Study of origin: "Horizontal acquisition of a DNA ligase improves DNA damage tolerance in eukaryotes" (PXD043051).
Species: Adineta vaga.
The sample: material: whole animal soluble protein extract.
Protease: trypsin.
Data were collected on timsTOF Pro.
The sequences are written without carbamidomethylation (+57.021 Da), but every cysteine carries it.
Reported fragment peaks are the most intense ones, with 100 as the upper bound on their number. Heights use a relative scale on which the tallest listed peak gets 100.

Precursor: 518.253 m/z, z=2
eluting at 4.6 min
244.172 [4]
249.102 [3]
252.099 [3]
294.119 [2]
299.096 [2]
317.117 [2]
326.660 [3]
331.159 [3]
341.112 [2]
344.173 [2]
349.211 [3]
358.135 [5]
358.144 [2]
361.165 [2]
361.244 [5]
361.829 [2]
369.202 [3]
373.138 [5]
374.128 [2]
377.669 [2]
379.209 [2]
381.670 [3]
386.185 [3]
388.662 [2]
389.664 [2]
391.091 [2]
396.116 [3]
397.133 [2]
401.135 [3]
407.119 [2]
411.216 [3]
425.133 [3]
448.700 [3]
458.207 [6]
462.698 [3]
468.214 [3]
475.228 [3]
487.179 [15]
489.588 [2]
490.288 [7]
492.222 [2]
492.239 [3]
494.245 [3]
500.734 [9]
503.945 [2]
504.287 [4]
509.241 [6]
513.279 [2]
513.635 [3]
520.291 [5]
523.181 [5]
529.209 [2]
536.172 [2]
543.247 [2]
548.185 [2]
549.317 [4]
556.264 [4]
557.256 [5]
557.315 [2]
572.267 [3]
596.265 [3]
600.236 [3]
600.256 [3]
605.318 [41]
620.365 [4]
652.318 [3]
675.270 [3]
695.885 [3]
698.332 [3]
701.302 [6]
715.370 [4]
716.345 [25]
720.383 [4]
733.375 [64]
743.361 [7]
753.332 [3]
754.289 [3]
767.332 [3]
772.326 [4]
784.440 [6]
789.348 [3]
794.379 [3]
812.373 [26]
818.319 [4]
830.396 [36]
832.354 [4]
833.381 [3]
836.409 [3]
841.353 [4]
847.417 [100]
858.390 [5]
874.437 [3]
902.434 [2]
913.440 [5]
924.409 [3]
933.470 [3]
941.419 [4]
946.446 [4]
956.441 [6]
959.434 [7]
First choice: STNQDELTK, probability 0.99
Molecular formula: C41H70N12O19 | Calculated mass: 1034.4880 Da | Share of listed intensity explained: 51% | Order taken from the database: S1-T2, L7-K9
Fragment ions: 847.417 is y7; 733.375 is y6; 605.318 is y5; 830.396 is y7-NH3; 716.345 is y6-NH3; 487.179 is int(NQDE); 490.288 is y4; 509.241 is p-H2O²⁺; 373.138 is int(QDE); 361.244 is y3; 358.135 is int(NQD); 715.370 is y6-H2O; 675.270 is b6